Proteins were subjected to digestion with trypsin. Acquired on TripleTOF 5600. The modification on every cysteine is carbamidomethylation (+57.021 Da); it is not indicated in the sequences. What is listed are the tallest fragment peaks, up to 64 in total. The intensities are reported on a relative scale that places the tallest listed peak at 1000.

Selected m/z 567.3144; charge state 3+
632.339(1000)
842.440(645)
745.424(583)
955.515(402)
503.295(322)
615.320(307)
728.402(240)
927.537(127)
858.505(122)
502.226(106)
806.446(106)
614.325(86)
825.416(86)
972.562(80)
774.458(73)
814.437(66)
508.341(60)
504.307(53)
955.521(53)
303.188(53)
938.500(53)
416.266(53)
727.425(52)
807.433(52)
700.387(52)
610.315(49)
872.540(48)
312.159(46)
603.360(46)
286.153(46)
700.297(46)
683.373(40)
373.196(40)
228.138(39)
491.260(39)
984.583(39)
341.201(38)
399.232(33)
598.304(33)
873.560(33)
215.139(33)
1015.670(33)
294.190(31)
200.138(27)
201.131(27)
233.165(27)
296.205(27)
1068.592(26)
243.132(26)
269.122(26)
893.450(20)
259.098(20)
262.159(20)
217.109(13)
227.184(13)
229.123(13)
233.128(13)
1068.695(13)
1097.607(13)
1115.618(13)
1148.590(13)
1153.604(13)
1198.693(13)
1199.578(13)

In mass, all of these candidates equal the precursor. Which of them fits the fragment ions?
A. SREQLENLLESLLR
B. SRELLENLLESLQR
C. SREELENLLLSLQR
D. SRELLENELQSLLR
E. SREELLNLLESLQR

Candidate E.

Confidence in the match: 99%
Ions assigned:
  286.153 y2-NH3
  399.232 y3-NH3
  416.266 y3
  502.226 b4
  503.295 y4
  614.325 y5-H2O
  615.320 b5
  632.339 y5
  728.402 b6
  745.424 y6
  825.416 b7-NH3
  842.440 b7
  858.505 y7
  938.500 b8-NH3
  955.521 b8
  972.562 y8
  1068.592 b9
  1198.693 y10